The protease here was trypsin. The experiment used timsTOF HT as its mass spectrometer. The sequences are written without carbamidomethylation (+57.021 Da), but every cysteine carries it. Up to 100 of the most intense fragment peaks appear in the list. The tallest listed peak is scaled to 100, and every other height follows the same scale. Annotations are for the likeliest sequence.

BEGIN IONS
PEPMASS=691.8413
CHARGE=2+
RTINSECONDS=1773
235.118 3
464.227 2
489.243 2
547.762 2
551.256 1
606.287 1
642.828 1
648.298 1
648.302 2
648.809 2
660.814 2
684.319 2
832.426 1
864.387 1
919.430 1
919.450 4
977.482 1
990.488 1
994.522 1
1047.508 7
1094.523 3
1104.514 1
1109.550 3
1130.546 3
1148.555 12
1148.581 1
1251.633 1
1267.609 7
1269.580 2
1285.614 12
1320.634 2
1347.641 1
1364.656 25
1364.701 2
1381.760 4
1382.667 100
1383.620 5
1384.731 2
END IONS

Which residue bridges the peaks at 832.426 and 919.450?
The step is 87.024; serine (S) has residue mass 87.032 and matches it.

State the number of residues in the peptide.
The peptide has 13 residues.

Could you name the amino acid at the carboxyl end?
Arginine, written R.

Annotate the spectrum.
{"489.243": "y4+", "832.426": "y7+ +TLE", "919.450": "y8+ +S", "990.488": "y9+ +A", "1047.508": "y10+ +G", "1148.555": "y11+ +T", "1285.614": "y12+ +H", "235.118": "b2+ +PH", "464.227": "b5+ +TGA", "551.256": "b6+ +S", "1130.546": "y11-H2O+", "1267.609": "y12-H2O+", "1382.667": "precursor+"}

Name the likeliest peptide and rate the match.
PHTGASTLEAQDR [99%]